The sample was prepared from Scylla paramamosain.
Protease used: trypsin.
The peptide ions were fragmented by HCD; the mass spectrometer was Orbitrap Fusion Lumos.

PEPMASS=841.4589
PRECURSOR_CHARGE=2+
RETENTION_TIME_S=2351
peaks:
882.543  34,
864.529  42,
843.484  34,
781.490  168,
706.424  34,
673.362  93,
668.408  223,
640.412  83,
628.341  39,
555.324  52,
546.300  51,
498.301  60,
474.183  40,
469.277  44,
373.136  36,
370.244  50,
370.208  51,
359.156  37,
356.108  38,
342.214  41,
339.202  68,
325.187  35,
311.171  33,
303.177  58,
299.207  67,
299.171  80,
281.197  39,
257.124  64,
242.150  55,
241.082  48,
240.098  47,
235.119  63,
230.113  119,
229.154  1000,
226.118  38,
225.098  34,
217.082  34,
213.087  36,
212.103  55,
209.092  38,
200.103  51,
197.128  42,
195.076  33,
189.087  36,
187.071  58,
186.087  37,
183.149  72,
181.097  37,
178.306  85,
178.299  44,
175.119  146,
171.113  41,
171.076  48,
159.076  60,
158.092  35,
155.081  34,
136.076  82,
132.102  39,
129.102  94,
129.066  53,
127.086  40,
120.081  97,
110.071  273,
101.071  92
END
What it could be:
- KAVAQGLITQEDAQPL - confident, 99%
Chemical formula: C73H124N20O25
Theoretical neutral mass: 1680.9046 Da
Precursor error: -0.8 ppm
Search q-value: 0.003
Precursor neutral mass: 1680.903 Da
Fragment matches: 132.102 is y1 | 229.154 is y2 | 299.207 is b3 | 370.244 is b4 | 498.301 is b5 | 555.324 is b6 | 668.408 is b7 | 781.490 is b8 | 882.543 is b9 | 339.202 is y3-H2O | 281.197 is b3-H2O | 864.529 is b9-H2O | 640.412 is a7 | 242.150 is int(AVA) | 257.124 is int(AQG) | 299.171 is int(VAQ) | 359.156 is int(TQE) | 370.208 is int(AVAQ) | 373.136 is int(QED) | 474.183 is int(TQED) | 101.071 is imm. Q